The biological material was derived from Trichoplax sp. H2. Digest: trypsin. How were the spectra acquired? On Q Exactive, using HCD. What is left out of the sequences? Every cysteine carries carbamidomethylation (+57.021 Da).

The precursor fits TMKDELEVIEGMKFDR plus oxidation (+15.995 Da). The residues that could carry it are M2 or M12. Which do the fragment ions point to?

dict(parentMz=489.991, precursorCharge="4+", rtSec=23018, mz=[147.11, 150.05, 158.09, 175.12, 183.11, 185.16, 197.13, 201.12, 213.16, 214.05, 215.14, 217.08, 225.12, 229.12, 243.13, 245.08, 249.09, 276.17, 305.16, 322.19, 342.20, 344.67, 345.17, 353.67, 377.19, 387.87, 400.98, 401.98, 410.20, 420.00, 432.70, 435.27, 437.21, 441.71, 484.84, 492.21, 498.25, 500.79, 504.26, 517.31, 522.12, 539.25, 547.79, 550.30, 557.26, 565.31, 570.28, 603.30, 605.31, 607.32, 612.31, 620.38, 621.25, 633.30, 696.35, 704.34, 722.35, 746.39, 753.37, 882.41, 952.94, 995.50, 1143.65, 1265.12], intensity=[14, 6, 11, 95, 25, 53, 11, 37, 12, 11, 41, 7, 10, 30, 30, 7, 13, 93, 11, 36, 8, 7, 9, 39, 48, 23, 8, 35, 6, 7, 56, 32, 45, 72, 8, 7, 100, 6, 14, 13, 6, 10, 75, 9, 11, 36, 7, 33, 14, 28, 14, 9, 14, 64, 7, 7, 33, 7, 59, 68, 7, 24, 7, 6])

The fragment evidence, y(7)²⁺ at 441.71, y(8)²⁺ at 498.25 and y(9)²⁺ at 547.79, agrees with M2 but not with M12. The residue carrying it is M2: TM[Oxidation]KDELEVIEGMKFDR.

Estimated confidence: confident, 98%
Peak identities: 498.25 (y(8)²⁺), 175.12 (y(1)), 547.79 (y(9)²⁺), 441.71 (y(7)²⁺), 882.41 (y(7)), 753.37 (y(6)), 432.70 (y(7)-H2O²⁺), 185.16 (int(VI-CO)), 377.19 (b(3)), 437.21 (y(3)), 215.14 (int(EL-CO)), 201.12 (int(EV-CO)), 565.31 (y(4)), 603.30 (y(10)-H2O²⁺), 229.12 (int(EV)), 243.13 (int(EL)), 995.50 (y(8)), 612.31 (y(10)²⁺), 621.25 (b(5)), 249.09 (b(2)), 213.16 (int(VI)), 557.26 (b(5)-CH4SO), 158.09 (y(1)-NH3), 225.12 (int(EL-H2O)), 342.20 (int(LEV)), 492.21 (b(4)), 245.08 (int(DE)), 696.35 (y(5)), 570.28 (y(14)³⁺), 217.08 (int(DE-CO))